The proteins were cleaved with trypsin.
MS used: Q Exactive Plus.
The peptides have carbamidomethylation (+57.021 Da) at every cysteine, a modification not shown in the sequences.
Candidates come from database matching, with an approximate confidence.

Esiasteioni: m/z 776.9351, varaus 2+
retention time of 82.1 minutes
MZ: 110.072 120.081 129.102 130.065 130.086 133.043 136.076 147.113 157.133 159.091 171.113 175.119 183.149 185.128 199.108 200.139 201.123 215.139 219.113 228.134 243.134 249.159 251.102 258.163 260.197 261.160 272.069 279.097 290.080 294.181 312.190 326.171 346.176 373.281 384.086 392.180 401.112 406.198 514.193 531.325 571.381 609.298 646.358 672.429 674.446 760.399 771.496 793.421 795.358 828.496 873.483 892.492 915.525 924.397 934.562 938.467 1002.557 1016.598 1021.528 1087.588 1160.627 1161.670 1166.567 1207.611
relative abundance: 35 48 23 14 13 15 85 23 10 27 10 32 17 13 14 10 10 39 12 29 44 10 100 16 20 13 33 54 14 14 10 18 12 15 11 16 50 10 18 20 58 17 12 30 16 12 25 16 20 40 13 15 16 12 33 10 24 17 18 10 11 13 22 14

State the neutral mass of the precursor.
Take the m/z, subtract 1.00728, multiply what remains by 2, and you get 1551.856 Da.

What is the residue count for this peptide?
Residue count: 13.

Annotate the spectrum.
ion	m/z
a2	251.102
immonium Y	136.076
y5	571.381
b2	279.097
y8	934.562
y6	672.429
y7	771.496
y1-H2O	129.102
y1	147.113
y2	260.197
b3	392.180
y3	373.281
int PTL-H2O	294.181
y1-NH3	130.086
int PTL	312.190

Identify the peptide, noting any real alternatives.
DYLNLYVTPTLLK
Conf.: 0.99

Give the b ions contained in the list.
b2 and b3.